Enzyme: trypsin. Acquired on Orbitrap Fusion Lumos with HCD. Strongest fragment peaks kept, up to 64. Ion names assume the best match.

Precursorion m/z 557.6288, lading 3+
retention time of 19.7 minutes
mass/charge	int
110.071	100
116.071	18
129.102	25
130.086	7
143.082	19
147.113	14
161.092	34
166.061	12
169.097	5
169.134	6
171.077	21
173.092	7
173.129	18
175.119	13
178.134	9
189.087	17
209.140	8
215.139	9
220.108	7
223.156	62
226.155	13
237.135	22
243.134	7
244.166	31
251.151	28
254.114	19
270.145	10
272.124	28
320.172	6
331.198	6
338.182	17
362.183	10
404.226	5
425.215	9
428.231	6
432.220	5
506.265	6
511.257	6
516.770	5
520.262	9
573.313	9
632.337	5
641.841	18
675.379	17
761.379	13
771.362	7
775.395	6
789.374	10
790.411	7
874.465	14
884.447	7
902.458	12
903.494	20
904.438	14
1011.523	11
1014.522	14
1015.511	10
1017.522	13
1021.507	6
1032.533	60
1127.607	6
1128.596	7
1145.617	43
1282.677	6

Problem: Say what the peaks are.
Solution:
y1 +K 147.113
y2 +P 244.166
y3 +S 331.198
y6 +RTS 675.379
y7 +D 790.411
y8 +L 903.494
y9 +E 1032.533
y9^2 516.770
y10 +I 1145.617
y10^2 573.313
y11 +H 1282.677
y11^2 641.841
b2 +TS 189.087
y1-H2O 129.102
y1-NH3 130.086
y2-H2O 226.155
y9-H2O 1014.522
y9-NH3 1015.511
y10-H2O 1127.607
y10-NH3 1128.596
b2-H2O 171.077
b3-H2O 272.124
a2 161.092
int VH-CO 209.140
int IE-CO 215.139
int HI-CO 223.156
int VH 237.135
int IE 243.134
int HI 251.151
int TVH-H2O 320.172
int TVH 338.182
int STVH 425.215
int RTSS 432.220
imm(H) 110.071

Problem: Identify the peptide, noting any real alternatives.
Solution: TSTVHIELDRTSSPK
Match confidence: firm